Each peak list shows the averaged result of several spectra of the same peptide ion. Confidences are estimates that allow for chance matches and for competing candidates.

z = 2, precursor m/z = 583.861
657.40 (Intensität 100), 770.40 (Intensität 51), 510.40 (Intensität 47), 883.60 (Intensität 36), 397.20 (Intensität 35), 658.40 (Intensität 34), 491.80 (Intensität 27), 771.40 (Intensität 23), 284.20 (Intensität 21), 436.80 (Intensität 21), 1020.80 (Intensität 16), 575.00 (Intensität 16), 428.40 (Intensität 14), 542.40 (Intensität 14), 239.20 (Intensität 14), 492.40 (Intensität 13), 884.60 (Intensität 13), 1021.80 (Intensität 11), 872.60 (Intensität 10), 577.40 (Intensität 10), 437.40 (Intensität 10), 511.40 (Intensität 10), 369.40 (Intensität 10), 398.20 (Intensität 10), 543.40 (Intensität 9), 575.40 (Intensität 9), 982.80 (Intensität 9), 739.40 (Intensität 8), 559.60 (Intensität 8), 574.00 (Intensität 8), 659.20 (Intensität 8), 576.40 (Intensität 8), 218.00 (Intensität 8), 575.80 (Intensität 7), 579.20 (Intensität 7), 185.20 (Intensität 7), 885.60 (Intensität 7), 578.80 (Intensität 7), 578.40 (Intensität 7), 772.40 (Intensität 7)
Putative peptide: ALVLLDNPIAK
Certainty: firm
Elemental formula: C54H95N13O15 | Share of listed intensity explained: 72% | Order not shown by the fragments: A1-L2, P8-I9, A10-K11
Labelled peaks:
m/z 657.40: y6
m/z 770.40: y7
m/z 510.40: b5
m/z 883.60: y8
m/z 397.20: b4
m/z 658.40: y6+i
m/z 491.80: y9(2+)
m/z 771.40: y7+i
m/z 284.20: b3
m/z 575.00: prec-18(2+)
m/z 428.40: y4
m/z 542.40: y5
m/z 492.40: b5-18
m/z 884.60: y8+i
m/z 511.40: b5+i
m/z 369.40: a4
m/z 398.20: b4+i
m/z 739.40: b7
m/z 218.00: y2
m/z 185.20: b2

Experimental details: Material from Danio rerio was analysed. Spectra were acquired by CID fragmentation. Fragment tolerance: 0.5 m/z.